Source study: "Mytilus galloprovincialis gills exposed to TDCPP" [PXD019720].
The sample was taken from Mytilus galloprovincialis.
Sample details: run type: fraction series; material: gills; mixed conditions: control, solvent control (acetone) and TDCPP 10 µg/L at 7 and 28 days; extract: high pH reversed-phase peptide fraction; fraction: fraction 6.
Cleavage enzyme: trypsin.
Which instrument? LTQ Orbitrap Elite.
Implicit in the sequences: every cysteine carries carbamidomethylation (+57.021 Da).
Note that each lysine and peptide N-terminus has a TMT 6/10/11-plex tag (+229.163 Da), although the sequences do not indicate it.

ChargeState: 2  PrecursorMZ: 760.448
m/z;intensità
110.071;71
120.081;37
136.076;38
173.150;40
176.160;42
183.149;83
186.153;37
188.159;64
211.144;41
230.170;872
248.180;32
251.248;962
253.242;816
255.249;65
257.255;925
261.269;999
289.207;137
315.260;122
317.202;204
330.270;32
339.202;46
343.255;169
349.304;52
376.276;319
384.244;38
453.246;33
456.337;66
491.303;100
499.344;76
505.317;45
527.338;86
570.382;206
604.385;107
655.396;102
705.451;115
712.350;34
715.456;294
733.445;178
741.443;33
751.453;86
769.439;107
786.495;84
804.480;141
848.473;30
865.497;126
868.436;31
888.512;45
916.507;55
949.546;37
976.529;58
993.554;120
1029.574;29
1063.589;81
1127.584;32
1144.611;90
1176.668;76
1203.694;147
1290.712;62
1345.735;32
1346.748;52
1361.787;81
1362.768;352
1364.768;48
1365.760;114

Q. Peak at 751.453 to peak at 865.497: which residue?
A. Spacing 114.044 -> asparagine (N), residue mass 114.043.

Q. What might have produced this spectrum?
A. {"SPIQNFLDK": "99%"}

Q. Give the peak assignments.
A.
| m/z | ion |
|---|---|
| 376.276 | y1 +K |
| 491.303 | y2 +D |
| 604.385 | y3 +L |
| 751.453 | y4 +F |
| 865.497 | y5 +N |
| 993.554 | y6 +Q |
| 1203.694 | y8 +PI |
| 317.202 | b1 +S |
| 527.338 | b3 +PI |
| 655.396 | b4 +Q |
| 769.439 | b5 +N |
| 916.507 | b6 +F |
| 1144.611 | b8 +LD |
| 733.445 | y4-H2O |
| 848.473 | y5-NH3 |
| 976.529 | y6-NH3 |
| 1127.584 | b8-NH3 |
| 289.207 | a1 |
| 499.344 | a3 |
| 741.443 | a5 |
| 888.512 | a6 |
| 339.202 | internal-PIQ |
| 453.246 | internal-PIQN |
| 120.081 | immonium F |
| 230.170 | tag ion |

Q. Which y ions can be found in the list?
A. y1, y2, y3, y4, y5, y6 and y8.

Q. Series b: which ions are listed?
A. b1, b3, b4, b5, b6 and b8.

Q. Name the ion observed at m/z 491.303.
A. Ion: y2. m/z: 491.303. Corresponds to the last 2 residues (DK), charge 1+.